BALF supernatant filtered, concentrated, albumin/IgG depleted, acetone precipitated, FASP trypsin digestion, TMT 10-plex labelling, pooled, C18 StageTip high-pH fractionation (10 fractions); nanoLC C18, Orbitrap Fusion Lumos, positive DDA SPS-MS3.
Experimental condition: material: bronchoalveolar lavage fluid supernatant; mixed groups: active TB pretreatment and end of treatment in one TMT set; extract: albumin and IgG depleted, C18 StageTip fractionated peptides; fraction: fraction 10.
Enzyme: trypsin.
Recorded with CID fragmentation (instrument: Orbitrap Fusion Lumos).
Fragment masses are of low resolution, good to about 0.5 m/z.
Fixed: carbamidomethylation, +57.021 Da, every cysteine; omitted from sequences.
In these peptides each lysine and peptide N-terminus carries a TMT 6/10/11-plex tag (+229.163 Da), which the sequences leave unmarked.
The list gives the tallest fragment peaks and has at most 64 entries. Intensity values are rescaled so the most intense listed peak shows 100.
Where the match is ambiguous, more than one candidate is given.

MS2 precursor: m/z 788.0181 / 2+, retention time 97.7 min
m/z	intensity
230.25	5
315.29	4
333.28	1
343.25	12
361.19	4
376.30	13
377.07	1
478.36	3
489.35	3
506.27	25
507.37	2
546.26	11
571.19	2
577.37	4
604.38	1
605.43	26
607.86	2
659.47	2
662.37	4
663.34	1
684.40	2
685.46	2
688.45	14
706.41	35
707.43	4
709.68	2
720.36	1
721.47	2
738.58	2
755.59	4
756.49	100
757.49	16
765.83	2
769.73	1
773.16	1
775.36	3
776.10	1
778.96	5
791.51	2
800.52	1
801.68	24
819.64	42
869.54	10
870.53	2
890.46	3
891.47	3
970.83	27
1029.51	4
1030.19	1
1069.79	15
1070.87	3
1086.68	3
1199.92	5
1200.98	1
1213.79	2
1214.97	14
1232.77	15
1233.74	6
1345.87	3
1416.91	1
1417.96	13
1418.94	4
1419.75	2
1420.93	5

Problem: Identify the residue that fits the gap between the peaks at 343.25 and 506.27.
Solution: A residue mass of 163.06, that of tyrosine (Y), matches the observed gap of 163.02.

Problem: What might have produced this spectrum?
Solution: LYVTIPLGIK
Probability correct: 0.99
Not ruled out: nothing close

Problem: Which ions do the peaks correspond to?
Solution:
y5	756.49
b5	819.64
b4	706.41
y7	970.83
b3	605.43
b2	506.27
y5 isotope	757.49
y9	1232.77
y8	1069.79
b4-H2O	688.45
y1	376.30
b1	343.25
y3	546.26
y6	869.54
y9 isotope	1233.74
b9	1199.92
precursor-H2O++	778.96
a1	315.29
b4 isotope	707.43
a3	577.37
b7	1029.51
y2	489.35
a2	478.36
y8 isotope	1070.87
b8	1086.68
y5-H2O	738.58
a5	791.51
y4	659.47
y6 isotope	870.53
b2 isotope	507.37
b9 isotope	1200.98

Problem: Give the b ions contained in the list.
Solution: b1, b2, b3, b4, b5, b7, b8 and b9.

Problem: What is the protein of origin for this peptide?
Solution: BPI fold-containing family A member 1 (BPIFA1, Q9NP55), residues 129 to 138.

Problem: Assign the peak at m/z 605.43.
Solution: It is b3 at m/z 605.43: the first 3 residues (LYV), charge 1+.